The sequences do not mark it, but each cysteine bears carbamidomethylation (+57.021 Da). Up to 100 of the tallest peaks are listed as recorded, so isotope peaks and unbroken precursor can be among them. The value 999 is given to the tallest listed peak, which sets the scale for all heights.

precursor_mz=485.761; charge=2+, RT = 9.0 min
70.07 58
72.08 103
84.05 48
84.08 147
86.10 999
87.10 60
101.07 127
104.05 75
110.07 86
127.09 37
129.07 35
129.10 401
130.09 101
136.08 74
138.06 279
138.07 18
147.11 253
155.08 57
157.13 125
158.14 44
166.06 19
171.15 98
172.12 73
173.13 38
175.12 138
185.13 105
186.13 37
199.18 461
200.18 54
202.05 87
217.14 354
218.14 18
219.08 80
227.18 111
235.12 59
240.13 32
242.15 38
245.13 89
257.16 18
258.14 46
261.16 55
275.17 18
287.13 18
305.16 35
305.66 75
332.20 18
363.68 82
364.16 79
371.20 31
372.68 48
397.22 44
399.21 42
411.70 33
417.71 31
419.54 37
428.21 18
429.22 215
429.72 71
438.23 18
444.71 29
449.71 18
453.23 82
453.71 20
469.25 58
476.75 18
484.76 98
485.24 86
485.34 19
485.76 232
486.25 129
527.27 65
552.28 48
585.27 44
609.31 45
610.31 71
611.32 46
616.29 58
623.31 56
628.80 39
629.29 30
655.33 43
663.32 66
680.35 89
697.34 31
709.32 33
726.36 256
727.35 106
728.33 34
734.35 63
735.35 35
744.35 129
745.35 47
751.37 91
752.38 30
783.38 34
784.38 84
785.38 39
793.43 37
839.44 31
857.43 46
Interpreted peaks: 84.05 Q-17 immonium; 84.08 K-17 immonium; 86.10 L/I immonium; 87.10 L/I immonium 13C; 101.07 Q immonium; 104.05 M immonium; 110.07 H immonium; 129.10 y1-18; 130.09 y1-17; 147.11 y1; 199.18 a2; 200.18 a2 13C; 227.18 b2; 261.16 y2; 332.20 y3; 364.16 y6-17^2; 372.68 y6^2; 397.22 y7-64^2; 429.22 y7^2; 429.72 y7^2 13C; 469.25 y4; 476.75 precursor-18^2; 485.76 precursor^2; 616.29 y5; 680.35 y6-64; 744.35 y6; 745.35 y6 13C; 793.43 y7-64; 857.43 y7
Interpretation: ILQM(+15.99)HANK
Estimated confidence: almost certain
Mods: oxidation on M4 | Bond coverage: 7 of 7 | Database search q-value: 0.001 | Observed mass: 969.507 Da

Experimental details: For digestion, trypsin was used.